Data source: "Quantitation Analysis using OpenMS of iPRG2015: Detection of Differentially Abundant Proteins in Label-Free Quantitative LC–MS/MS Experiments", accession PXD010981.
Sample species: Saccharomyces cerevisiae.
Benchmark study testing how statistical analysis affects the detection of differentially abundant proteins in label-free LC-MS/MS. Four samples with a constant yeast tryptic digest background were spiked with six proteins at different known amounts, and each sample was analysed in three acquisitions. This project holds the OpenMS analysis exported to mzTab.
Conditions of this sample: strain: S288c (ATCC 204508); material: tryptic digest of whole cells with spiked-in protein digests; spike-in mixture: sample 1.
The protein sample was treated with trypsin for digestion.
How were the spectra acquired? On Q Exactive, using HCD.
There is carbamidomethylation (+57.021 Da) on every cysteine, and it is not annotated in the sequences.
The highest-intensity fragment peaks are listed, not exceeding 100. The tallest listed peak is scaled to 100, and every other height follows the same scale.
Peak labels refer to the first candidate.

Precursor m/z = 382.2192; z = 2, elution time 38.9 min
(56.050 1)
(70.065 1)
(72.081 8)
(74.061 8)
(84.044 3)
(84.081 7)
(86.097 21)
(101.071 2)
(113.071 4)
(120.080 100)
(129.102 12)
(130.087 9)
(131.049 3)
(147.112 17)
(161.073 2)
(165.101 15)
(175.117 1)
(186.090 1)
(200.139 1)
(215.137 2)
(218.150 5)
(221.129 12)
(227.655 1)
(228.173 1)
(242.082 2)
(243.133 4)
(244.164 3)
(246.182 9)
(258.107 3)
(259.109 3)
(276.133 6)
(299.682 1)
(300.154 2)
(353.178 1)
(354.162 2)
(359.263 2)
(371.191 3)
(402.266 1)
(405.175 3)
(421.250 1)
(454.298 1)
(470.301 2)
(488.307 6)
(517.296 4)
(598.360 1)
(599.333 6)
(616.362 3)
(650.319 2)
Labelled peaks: 147.11 is y1 +K, 246.18 is y2 +V, 359.26 is y3 +I, 616.36 is y6 +ADA, 405.18 is b4, 129.10 is y1-H2O, 130.09 is y1-NH3, 598.36 is y6-H2O, 599.33 is y6-NH3, 299.68 is y6-H2O++, 258.11 is int ADA, 300.15 is int DAI, 371.19 is int ADAI, 72.08 is immonium V, 84.08 is immonium K-NH3, 86.10 is immonium L/I, 120.08 is immonium F
Candidate peptides:
1) FADAIVK (98%)
Modifications: none; Precursor error: -4.9 ppm; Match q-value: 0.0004; Order taken from the database: A2-A4